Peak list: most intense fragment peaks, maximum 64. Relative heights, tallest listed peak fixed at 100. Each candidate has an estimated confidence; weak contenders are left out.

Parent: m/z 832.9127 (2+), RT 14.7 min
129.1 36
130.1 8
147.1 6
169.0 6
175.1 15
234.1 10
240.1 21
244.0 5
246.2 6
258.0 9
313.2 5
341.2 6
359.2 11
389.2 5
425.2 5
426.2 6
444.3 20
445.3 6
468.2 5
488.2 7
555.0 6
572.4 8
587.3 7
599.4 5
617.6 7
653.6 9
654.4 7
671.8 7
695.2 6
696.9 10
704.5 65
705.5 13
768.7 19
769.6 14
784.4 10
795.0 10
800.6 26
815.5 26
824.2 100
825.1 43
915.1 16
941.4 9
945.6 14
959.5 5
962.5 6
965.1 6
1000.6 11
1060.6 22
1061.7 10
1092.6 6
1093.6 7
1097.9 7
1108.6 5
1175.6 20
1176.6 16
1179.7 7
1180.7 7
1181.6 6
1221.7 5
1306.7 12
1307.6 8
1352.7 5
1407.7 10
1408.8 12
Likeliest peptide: EKTMDDLKSEELAR
Posterior probability: 0.99
Formula: C68H117N19O27S; Mass error: +1.3 ppm; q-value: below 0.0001; Protein: Protein Shroom2 (Shroom2, A2ALU4); Position in protein: 1176-1189; Order not fixed by the main ion series: T3-M4, L7-E10, E11-L12
Peak assignments:
| m/z | ion |
|---|---|
| 175.1 | y1 |
| 240.1 | b2-H2O |
| 246.2 | y2 |
| 258.0 | b2 |
| 341.2 | b3-H2O |
| 359.2 | b3 or y3 |
| 488.2 | y4 |
| 587.3 | b5-H2O |
| 599.4 | y5-H2O |
| 704.5 | y6 or y12 2+ |
| 768.7 | y13 2+ |
| 815.5 | y7-NH3 or b7-H2O |
| 824.2 | parent-H2O 2+ |
| 945.6 | y8 |
| 1060.6 | y9 |
| 1061.7 | y9 13C |
| 1175.6 | y10 |
| 1176.6 | y10 13C |
| 1306.7 | y11 or b11 |
| 1407.7 | y12 |

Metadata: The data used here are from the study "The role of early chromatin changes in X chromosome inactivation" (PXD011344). The sample analysed here came from Mus musculus. Conditions of this sample: strain: TX1072 female embryonic stem cell line or derived clone; material: embryonic stem cell nuclear extract; extract: anti-FLAG immunoprecipitation, on-bead digest. The protease here was trypsin. Note that the data were acquired on Orbitrap Fusion with HCD fragmentation. Low-resolution MS/MS; allow 0.5 m/z on fragment masses.